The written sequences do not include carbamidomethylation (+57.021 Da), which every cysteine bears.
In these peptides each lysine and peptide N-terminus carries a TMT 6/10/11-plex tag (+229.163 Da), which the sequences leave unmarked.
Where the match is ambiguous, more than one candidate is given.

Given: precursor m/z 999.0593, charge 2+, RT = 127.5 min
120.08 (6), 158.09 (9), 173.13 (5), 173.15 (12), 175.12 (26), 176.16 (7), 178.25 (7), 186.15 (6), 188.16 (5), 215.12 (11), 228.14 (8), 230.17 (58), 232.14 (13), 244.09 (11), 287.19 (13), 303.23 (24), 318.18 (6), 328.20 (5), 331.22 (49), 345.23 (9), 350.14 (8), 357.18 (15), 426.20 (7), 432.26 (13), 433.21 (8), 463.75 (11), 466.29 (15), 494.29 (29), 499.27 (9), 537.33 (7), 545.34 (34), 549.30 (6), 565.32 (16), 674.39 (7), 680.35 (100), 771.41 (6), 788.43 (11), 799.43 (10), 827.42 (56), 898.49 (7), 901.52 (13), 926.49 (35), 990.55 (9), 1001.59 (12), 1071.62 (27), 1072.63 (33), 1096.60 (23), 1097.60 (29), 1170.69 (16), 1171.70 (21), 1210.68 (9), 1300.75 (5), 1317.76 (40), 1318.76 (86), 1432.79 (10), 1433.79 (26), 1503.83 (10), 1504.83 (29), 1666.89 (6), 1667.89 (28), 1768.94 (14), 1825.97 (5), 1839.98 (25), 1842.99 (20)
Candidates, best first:
* TYADFVAVLNELSIGR: 0.99
Modifications: only the fixed ones
Molecular formula: C88[13C]4H146N21[15N]O27
Calculated monoisotopic mass: 1996.0832 Da
Mass error: +10.4 ppm
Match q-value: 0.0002
Neutral mass: 1996.104 Da
Fragment ions: 175.12 [y1 +R], 232.14 [y2 +G], 345.23 [y3 +I], 432.26 [y4 +S], 545.34 [y5 +L], 674.39 [y6 +E], 788.43 [y7 +N], 901.52 [y8 +L], 1071.62 [y10 +AV], 1170.69 [y11 +V], 1317.76 [y12 +F], 1432.79 [y13 +D], 1503.83 [y14 +A], 1666.89 [y15 +Y], 331.22 [b1 +T], 494.29 [b2 +Y], 565.32 [b3 +A], 680.35 [b4 +D], 827.42 [b5 +F], 926.49 [b6 +V], 1096.60 [b8 +AV], 158.09 [y1-NH3], 215.12 [y2-NH3], 328.20 [y3-NH3], 771.41 [y7-NH3], 303.23 [a1], 466.29 [a2], 537.33 [a3], 799.43 [a5], 898.49 [a6], 990.55 [p-NH3^2], 228.14 [int. LN], 244.09 [int. NE], 318.18 [int. FVA], 350.14 [int. YAD], 357.18 [int. LNE], 433.21 [int. ADFV], 120.08 [immonium F], 230.17 [tag ion], 1072.63 [y10+i], 1097.60 [b8+i], 1171.70 [y11+i]

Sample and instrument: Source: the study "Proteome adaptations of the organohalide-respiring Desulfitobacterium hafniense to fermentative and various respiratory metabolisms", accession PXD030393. Origin (species): Desulfitobacterium hafniense DCB-2. Cell pellets sonicated, SDS-solubilised, FASP digestion with Lys-C/trypsin, TMT10plex labelling, pooled, OFF-Gel fractionation into 12 fractions; nano RP C18 LC on Orbitrap Fusion Lumos, top-speed DDA with HCD. Experimental condition: strain: DCB-2; material: cells; extract: OFF-Gel peptide fraction; fraction: 01. Cleavage enzyme: trypsin. The spectra come from Orbitrap Fusion Lumos, and fragmentation was by HCD.